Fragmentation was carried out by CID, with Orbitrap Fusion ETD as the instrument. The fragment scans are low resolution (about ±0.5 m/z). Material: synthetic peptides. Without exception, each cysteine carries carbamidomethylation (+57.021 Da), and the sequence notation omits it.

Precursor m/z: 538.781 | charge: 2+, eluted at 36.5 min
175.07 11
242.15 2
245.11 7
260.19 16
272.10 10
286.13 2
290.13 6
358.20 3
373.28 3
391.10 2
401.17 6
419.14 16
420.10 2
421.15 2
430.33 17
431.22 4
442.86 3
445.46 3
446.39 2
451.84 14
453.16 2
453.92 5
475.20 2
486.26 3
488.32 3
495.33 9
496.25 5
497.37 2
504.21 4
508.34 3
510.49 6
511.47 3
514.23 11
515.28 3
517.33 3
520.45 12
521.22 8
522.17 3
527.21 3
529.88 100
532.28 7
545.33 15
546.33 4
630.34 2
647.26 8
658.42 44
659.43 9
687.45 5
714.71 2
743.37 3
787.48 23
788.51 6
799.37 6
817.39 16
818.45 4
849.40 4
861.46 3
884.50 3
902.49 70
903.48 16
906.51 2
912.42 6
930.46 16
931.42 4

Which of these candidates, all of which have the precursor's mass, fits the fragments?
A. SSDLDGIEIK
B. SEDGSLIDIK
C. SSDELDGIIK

(C)
Ion matches (b and y): 9 for A, 7 for B and 16 for C.

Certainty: very strong, 99%
Matched peaks: 175.07 -> b2; 242.15 -> y2-H2O; 260.19 -> y2; 272.10 -> b3-H2O; 290.13 -> b3; 373.28 -> y3; 391.10 -> a4; 401.17 -> b4-H2O; 419.14 -> b4; 420.10 -> b4+i; 430.33 -> y4; 431.22 -> y4+i; 451.84 -> y8^2; 495.33 -> y9^2; 504.21 -> a5; 514.23 -> b5-H2O; 515.28 -> b5-H2O+i; 529.88 -> p-H2O^2; 532.28 -> b5; 545.33 -> y5; 546.33 -> y5+i; 647.26 -> b6; 658.42 -> y6; 659.43 -> y6+i; 787.48 -> y7; 788.51 -> y7+i; 799.37 -> b8-H2O; 817.39 -> b8; 818.45 -> b8+i; 884.50 -> y8-H2O; 902.49 -> y8; 903.48 -> y8+i; 912.42 -> b9-H2O; 930.46 -> b9; 931.42 -> b9+i